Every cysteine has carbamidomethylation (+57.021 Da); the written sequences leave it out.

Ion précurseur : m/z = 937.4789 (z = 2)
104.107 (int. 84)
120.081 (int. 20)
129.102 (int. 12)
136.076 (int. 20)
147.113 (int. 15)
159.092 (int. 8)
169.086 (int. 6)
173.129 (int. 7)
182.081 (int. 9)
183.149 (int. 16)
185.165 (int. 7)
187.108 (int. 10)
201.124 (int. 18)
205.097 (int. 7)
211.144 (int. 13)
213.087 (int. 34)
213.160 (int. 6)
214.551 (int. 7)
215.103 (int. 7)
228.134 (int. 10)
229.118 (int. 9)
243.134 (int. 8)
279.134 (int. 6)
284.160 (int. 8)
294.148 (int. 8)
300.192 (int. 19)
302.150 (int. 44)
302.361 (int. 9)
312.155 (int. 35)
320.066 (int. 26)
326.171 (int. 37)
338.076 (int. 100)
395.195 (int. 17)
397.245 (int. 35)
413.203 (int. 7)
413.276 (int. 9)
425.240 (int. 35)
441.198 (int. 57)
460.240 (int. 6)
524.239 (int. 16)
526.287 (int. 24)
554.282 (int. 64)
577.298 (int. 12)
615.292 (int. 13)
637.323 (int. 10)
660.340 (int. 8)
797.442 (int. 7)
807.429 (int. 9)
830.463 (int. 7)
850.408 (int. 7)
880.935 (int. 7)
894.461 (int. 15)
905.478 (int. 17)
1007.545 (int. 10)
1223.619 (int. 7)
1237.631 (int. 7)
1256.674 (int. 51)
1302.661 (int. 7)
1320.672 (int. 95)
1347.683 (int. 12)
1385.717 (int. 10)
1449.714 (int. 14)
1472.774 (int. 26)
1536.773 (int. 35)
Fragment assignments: {"147.11": "y(1) +K", "294.15": "y(2) +M[Oxidation]", "395.20": "y(3) +T", "524.24": "y(4) +E", "637.32": "y(5) +I", "807.43": "y(7) +GL", "894.46": "y(8) +S", "1007.55": "y(9) +L", "1223.62": "y(11) +SE", "1320.67": "y(12) +P", "1449.71": "y(13) +E", "880.94": "y(16)^2 +PDV", "211.14": "b(2) +LP", "326.17": "b(3) +D", "425.24": "b(4) +V", "554.28": "b(5) +E", "1237.63": "b(12)", "129.10": "y(1)-H2O", "460.24": "y(4)-CH4SO", "830.46": "y(8)-CH4SO", "1256.67": "y(12)-CH4SO", "1302.66": "y(12)-H2O", "1385.72": "y(13)-CH4SO", "183.15": "a(2)", "397.25": "a(4)", "526.29": "a(5)", "905.48": "precursor-CH4SO^2", "312.16": "PDV internal", "413.20": "VEPS internal", "441.20": "PDVE internal"}
Putative IDs:
1. LPDVEPSELSGLIETM[Oxidation]K	0.99
Modified residues: oxidation on M16; Monoisotopic mass: 1872.9390 Da; Residues the ladder does not order: S7-E8, G11-L12

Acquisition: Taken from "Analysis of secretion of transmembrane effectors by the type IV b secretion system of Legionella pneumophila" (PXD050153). organism=Legionella pneumophila. The sample was digested using trypsin. MS2 spectra: HCD, acquired on Q Exactive.